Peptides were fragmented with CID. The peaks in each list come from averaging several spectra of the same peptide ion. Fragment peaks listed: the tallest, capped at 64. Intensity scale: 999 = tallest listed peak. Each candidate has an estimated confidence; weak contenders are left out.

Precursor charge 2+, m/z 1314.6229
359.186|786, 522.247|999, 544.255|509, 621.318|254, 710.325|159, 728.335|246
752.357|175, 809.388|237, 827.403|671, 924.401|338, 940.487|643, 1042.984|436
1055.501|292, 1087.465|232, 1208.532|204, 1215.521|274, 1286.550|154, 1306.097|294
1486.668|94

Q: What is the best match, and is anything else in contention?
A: LVTDDPSVIDSSLAQYGDMVYPDK
Probability correct: 0.99

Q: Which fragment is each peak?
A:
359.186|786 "y3+", 522.247|999 "y4+", 544.255|509 "b5+", 621.318|254 "y5+", 710.325|159 "b7-H2O+", 728.335|246 "b7+"
752.357|175 "y6+", 809.388|237 "b8-H2O+", 827.403|671 "b8+", 924.401|338 "y8+", 940.487|643 "b9+", 1042.984|436 "y19++"
1055.501|292 "b10+", 1087.465|232 "y9+", 1208.532|204 "y22++", 1215.521|274 "y10+", 1286.550|154 "y11+", 1306.097|294 "parent-NH3++"
1486.668|94 "y13+"

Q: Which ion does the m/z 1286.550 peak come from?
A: Ion: y11+. m/z: 1286.550. Corresponds to the last 11 residues (AQYGDMVYPDK), charge 1+.